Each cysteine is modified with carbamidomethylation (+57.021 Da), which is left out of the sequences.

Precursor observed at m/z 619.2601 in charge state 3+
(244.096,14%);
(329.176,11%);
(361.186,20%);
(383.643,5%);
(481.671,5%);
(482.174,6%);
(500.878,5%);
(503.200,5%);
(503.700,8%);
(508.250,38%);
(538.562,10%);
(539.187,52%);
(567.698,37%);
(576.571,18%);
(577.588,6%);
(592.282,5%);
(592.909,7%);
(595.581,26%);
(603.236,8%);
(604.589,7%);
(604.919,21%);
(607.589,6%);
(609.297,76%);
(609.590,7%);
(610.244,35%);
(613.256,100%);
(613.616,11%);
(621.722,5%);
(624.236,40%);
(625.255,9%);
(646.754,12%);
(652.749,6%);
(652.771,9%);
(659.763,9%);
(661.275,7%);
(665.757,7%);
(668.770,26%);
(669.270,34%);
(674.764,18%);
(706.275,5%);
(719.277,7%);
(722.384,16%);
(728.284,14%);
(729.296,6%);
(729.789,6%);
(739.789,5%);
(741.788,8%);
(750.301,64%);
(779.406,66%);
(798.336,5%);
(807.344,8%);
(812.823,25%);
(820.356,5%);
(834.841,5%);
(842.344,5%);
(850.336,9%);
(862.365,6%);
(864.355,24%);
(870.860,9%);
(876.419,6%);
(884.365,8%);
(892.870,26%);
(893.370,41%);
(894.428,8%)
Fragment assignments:
613.256 → parent-18^3
609.297 → y5
779.406 → y7
750.301 → y13^2
893.370 → y16^2 M+1
508.250 → y4
669.270 → y12^2 M+1
595.581 → y16^3
892.870 → y16^2
668.770 → y12^2
864.355 → y15^2
361.186 → y3
576.571 → y15^3
722.384 → y6
244.096 → b3
659.763 → y12-18^2
625.255 → y11^2
884.365 → y16-17^2
741.788 → y13-17^2
894.428 → y8
876.419 → y8-18
798.336 → y14-17^2
592.282 → y5-17
Ranked matches:
1. AGDIYSTSEDGLTFEGR with a calcium ion in place of two protons (+37.947 Da) (unlocalised) - very likely
Protein match: Uncharacterized protein (DAPK24_051880, A0AAV5RB62) | Species: Pichia kluyveri

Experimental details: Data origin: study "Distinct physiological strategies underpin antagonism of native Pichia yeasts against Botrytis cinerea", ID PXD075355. Organisms in this study: Pichia kudriavzevii and Pichia kluyveri. Experimental condition: material: cells from culture; treatment: mono-culture. The protein sample was treated with trypsin for digestion. Acquisition instrument: timsTOF Pro.